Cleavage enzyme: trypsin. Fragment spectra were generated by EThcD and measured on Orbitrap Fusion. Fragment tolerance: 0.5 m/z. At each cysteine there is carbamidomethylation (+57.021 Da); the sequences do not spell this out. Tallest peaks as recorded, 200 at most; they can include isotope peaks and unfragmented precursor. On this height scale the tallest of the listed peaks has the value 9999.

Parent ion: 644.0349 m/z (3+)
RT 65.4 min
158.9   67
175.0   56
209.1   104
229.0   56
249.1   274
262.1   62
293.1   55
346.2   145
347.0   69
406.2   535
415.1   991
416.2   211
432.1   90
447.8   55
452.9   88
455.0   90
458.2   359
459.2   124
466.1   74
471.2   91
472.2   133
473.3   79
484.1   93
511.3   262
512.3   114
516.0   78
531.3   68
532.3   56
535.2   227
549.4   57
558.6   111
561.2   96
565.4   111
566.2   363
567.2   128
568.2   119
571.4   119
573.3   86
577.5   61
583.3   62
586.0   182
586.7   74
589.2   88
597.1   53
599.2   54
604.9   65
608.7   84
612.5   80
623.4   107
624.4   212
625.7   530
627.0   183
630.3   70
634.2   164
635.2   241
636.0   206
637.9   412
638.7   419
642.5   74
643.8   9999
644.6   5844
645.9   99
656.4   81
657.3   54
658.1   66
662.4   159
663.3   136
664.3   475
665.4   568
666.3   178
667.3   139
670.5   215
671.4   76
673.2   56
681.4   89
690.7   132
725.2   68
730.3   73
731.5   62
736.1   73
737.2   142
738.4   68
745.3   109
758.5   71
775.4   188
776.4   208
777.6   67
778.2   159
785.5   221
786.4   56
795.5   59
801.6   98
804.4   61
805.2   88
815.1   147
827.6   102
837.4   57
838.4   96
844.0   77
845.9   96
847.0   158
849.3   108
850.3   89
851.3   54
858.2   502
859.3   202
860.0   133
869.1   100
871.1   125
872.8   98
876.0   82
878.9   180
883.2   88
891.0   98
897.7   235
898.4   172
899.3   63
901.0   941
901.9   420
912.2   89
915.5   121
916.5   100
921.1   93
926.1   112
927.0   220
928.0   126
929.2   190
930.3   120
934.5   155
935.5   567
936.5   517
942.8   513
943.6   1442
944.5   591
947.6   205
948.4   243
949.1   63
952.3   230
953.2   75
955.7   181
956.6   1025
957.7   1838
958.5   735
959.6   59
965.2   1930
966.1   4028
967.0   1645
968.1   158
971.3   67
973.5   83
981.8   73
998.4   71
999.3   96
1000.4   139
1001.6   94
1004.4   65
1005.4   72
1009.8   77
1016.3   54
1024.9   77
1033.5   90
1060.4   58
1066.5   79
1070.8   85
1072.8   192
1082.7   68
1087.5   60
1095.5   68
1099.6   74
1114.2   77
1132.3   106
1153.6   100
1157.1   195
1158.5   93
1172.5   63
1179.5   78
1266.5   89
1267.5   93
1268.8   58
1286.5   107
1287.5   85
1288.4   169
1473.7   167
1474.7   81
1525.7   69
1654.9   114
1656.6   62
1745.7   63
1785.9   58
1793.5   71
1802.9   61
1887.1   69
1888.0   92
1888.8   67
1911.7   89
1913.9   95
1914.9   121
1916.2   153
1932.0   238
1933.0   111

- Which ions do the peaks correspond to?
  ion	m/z
y2	262.1
c3	406.2
z4	458.2
c4	535.2
b10²⁺	565.4
y5	573.3
c5	664.3
z6	670.5
c6	778.2
y7	801.6
c7	849.3
c16²⁺	901.0
c9	1033.5
z10	1082.7
z11	1153.6
c13	1473.7
z14	1525.7
y15	1654.9
z16	1785.9

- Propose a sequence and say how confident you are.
  KFIEENAALLDLVLVDK
Confidence: 98%

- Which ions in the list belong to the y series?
  y2, y5, y7 and y15.